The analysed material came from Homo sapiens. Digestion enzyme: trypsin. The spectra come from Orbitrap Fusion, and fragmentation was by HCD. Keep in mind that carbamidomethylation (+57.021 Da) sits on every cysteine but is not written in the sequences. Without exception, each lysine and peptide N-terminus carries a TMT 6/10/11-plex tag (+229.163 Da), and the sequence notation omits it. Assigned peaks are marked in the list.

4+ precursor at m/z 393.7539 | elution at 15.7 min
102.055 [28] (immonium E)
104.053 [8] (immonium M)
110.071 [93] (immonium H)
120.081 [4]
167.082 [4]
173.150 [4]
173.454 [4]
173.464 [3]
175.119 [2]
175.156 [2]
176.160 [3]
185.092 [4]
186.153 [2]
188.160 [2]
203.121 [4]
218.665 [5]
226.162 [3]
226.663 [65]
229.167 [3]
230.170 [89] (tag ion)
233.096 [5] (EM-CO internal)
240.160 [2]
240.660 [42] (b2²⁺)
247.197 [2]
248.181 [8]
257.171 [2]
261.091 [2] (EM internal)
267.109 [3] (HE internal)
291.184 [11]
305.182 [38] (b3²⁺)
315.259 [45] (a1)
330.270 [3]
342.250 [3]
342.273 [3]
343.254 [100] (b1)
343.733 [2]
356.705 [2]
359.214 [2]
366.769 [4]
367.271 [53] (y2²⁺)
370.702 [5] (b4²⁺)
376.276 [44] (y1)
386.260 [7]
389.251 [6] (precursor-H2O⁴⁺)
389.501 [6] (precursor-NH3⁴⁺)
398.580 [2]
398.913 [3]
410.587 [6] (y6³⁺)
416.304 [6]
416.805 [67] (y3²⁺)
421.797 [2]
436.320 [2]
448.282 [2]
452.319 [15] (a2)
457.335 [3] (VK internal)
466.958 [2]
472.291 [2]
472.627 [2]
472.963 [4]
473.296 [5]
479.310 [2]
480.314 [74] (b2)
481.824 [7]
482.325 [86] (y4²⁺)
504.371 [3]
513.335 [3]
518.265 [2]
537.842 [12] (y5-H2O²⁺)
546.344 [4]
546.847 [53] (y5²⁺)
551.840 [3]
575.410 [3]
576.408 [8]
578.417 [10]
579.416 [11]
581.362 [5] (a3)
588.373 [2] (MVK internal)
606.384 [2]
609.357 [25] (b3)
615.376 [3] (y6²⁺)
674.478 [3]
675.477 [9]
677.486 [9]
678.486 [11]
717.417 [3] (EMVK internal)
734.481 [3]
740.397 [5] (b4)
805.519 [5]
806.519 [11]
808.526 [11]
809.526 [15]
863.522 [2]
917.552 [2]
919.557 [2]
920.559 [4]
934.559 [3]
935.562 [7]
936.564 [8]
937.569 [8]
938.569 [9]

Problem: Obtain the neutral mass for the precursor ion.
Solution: 1570.986 Da; that is (m/z − 1.00728) times 4.

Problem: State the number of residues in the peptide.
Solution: 7 residues long.

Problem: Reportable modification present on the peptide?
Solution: No, none.

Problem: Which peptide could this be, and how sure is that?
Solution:
1. IHEMVKK - 0.99

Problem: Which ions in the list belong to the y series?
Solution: y1, y2, y3, y4, y5 and y6.

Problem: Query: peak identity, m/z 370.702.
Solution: Identity of m/z 370.702: b4²⁺ - the first 4 residues (IHEM), charge 2+.

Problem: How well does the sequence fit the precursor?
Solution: The error is +1.7 ppm, given a calculated m/z of 393.7532.